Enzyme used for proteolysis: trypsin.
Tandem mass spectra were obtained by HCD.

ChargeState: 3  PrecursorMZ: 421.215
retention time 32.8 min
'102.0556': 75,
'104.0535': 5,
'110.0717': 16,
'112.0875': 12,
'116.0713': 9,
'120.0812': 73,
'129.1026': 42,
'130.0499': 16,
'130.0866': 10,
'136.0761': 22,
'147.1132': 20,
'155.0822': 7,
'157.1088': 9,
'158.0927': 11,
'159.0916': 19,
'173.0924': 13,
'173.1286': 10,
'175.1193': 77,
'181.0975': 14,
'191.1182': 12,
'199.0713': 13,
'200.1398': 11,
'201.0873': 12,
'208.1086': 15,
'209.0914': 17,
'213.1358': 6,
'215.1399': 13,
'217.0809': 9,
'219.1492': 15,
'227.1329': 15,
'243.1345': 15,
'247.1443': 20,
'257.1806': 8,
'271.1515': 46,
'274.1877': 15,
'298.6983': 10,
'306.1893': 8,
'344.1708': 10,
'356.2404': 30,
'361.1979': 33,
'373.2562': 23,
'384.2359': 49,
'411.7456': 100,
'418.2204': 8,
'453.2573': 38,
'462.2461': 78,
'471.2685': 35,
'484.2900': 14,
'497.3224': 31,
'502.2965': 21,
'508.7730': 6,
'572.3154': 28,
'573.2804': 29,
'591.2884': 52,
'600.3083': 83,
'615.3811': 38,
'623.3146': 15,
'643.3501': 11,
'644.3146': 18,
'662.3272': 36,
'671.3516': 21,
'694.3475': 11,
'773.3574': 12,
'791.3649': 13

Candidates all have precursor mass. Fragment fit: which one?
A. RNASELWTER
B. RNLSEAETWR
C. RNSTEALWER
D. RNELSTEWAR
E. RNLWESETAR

Answer: B, RNLSEAETWR. The b and y ion matches total 4 for A, 11 for B, 2 for C, 4 for D and 3 for E.

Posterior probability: 99%
Marked peaks: y1 at 175.1193, y2 at 361.1979, y3 at 462.2461, y4 at 591.2884, y5 at 662.3272, y6 at 791.3649, b2 at 271.1515, b3 at 384.2359, b4 at 471.2685, b5 at 600.3083, b6 at 671.3516, y1-H2O at 157.1088, y1-NH3 at 158.0927, y2-NH3 at 344.1708, y4-H2O at 573.2804, y5-H2O at 644.3146, y6-H2O at 773.3574, b4-H2O at 453.2573, b4-H2O++ at 227.1329, a3 at 356.2404, a5 at 572.3154, a6 at 643.3501, int EA-CO at 173.0924, int SE-H2O at 199.0713, int EA at 201.0873, int SE at 217.0809, imm E at 102.0556, imm R-NH3 at 112.0875, imm W at 159.0916